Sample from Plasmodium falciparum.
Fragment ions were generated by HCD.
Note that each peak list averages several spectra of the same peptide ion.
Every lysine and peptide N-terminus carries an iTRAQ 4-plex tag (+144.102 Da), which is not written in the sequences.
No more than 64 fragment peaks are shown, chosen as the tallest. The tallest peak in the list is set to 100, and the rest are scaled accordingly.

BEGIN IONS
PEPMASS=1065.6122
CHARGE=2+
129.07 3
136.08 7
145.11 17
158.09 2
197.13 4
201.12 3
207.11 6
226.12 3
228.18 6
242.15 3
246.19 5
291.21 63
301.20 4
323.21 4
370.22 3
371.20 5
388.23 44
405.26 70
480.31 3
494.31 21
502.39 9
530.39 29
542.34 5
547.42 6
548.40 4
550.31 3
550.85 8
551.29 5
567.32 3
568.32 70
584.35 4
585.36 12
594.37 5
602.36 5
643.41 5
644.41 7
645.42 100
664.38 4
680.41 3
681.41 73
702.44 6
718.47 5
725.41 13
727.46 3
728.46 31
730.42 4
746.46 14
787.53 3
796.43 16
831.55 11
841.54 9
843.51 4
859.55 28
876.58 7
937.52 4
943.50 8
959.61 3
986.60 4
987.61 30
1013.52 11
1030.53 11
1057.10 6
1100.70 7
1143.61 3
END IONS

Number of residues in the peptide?
Residues: 14.

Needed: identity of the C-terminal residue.
Lysine, symbol K.

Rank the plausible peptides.
LKDTLQLSFDLYNK
How sure: 0.99
Alternative assignments: none close

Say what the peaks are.
immonium Y (136.08); tag ion (145.11); LS internal (201.12); LQ internal (242.15); y1 (291.21); y2-NH3 (388.23); y2 (405.26); a2 (502.39); b2 (530.39); b7-NH3++ (542.34); y3-H2O (550.31); b7++ (550.85); y3-NH3 (551.29); y3 (568.32); b8-H2O++ (585.36); b8++ (594.37); KDTL internal (602.36); b3 (645.42); y4-NH3 (664.38); y4 (681.41); a4 (718.47); b10++ (725.41); b4-H2O (728.46); b4 (746.46); y5 (796.43); a5 (831.55); b5-H2O (841.54); b5 (859.55); y6 (943.50); a6 (959.61); b6 (987.61); y7 (1030.53); parent-NH3++ (1057.10); b7 (1100.70); y8 (1143.61)

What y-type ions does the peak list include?
y1, y2, y3, y4, y5, y6, y7 and y8.

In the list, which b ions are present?
b2, b3, b4, b5, b6, b7, b8 and b10.